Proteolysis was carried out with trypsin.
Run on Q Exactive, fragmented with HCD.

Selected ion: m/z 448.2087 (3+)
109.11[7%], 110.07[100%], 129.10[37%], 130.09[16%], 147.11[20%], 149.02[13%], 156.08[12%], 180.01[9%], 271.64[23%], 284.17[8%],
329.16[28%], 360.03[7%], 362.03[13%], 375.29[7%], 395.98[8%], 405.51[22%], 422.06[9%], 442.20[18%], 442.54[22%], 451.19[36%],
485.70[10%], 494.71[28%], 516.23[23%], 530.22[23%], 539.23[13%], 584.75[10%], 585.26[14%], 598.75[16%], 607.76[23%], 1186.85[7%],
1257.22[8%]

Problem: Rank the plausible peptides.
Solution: {"RRNDDEDSAHK": "confident, 99%"}

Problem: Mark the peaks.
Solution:
110.07 immonium H
129.10 y1-18
130.09 y1-17
147.11 y1
271.64 b4^2
284.17 y2
329.16 b5^2
442.20 precursor-18^3
442.54 precursor-18^3 isotope
451.19 b7^2
485.70 b8-18^2
494.71 b8^2
530.22 b9^2
584.75 y10-18^2
585.26 y10-18^2 isotope
598.75 b10^2